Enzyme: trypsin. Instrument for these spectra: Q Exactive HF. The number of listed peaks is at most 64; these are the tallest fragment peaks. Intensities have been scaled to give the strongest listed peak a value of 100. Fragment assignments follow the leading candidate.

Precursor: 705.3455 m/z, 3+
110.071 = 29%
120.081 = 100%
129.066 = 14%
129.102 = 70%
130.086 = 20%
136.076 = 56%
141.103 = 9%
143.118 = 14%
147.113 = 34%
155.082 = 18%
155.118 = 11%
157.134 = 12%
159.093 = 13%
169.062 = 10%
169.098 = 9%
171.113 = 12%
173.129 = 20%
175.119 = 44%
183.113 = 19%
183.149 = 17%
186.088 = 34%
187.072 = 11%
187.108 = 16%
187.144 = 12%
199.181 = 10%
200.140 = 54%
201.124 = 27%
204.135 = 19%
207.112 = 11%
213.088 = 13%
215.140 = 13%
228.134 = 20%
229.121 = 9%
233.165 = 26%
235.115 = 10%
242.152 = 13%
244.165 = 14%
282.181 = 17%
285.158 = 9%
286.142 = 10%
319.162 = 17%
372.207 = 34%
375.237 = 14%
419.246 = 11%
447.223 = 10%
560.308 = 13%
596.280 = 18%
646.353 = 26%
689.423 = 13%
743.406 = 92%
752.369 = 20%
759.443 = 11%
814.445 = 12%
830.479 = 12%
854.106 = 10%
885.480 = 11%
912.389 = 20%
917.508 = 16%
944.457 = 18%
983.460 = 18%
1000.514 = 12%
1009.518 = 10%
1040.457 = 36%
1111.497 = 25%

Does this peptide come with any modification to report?
No modifications to list.

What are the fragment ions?
y1 at 175.119; y3 at 375.237; y6 at 646.353; y7 at 743.406; y7^2 at 372.207; y8 at 814.445; y9 at 885.480; y10 at 1000.514; b2 at 186.088; b3 at 285.158; b2-NH3 at 169.062

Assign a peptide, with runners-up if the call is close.
GQVGGEINVEMDAAPGVDLSR
Posterior probability: 0.99
Also possible: none